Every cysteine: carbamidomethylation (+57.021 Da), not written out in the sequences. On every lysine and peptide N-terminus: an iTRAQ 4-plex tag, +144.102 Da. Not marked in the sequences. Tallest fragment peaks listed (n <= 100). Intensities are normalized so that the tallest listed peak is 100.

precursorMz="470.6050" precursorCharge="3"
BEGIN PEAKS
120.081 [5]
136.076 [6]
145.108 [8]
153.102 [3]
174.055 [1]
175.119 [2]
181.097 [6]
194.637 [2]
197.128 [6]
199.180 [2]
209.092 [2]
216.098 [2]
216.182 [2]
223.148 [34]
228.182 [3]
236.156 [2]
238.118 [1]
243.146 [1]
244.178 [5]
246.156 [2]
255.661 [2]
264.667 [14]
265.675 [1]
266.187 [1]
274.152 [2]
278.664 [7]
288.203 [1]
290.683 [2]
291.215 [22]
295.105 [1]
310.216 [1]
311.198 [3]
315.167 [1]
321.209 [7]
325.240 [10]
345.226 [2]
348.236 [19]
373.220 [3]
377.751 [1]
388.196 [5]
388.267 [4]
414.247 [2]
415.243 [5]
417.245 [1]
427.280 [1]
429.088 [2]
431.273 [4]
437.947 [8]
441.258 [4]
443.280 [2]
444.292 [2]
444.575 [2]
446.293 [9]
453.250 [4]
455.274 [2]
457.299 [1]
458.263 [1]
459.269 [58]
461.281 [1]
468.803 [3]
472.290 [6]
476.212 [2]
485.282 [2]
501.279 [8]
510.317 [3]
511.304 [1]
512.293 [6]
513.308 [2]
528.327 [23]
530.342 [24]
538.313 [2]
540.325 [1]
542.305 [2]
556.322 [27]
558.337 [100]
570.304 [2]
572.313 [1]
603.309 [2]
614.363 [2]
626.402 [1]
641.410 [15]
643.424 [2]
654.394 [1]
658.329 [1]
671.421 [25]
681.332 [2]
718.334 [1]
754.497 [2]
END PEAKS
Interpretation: VTNVLIT(ph)PGK [very high, 99%]
Modifications: phosphorylation on T7
Elemental formula: C55[13C]6H109N14[15N]2O19P
Theoretical neutral mass: 1408.7935 Da
Precursor error: -0.2 ppm
Backbone bonds with an ion: 8 of 9
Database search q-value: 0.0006
Taxon: Homo sapiens
Order not fixed by the main ion series: I6-T7
Explained peaks:
145.108: cleaved tag
216.098: int TN
216.182: a1
223.148: y3++
244.178: b1
264.667: y4-H3PO4++
291.215: y1
295.105: int IT(ph)
315.167: int TNV
321.209: y5-H3PO4++
345.226: b2
348.236: y2
377.751: y6-H3PO4++
427.280: y3-H2O
431.273: a3
437.947: parent-H3PO4+++
441.258: b3-H2O
459.269: b3
528.327: y4-H3PO4
530.342: a4
540.325: b4-H2O
558.337: b4
641.410: y5-H3PO4
643.424: a5
654.394: b5-NH3
671.421: b5
754.497: y6-H3PO4

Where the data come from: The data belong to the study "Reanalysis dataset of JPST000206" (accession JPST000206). The biological material was derived from Homo sapiens. Conditions of this sample: strain: HCT116; material: cells; extract: IMAC phosphopeptide enrichment; itraq mix: metastatic clone (116, 117) and non-metastatic parent clone (114, 115). Digestion: trypsin. Note that the instrument was LTQ Orbitrap Velos.